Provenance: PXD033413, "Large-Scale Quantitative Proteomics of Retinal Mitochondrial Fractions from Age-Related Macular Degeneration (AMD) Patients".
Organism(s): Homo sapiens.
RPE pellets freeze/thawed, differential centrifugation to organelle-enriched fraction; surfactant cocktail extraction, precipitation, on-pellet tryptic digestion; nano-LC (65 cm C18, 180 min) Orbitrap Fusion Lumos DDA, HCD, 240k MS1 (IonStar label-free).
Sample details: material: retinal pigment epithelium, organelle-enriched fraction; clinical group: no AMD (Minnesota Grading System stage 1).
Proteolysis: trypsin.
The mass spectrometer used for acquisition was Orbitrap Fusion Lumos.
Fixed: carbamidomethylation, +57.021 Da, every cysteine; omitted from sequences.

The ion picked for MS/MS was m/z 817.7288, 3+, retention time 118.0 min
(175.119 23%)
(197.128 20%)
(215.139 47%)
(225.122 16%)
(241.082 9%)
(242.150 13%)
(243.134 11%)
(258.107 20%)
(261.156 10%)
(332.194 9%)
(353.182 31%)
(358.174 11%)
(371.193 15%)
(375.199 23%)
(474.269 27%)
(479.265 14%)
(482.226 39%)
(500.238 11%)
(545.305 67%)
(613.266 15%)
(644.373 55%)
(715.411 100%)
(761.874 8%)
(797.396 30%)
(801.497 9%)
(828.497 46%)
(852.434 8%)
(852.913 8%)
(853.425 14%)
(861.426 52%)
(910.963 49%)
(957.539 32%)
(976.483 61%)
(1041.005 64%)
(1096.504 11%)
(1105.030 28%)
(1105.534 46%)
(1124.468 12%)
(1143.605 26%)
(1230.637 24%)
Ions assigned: nothing assigned
Ranking: no confident match
Precursor neutral mass: 2450.165 Da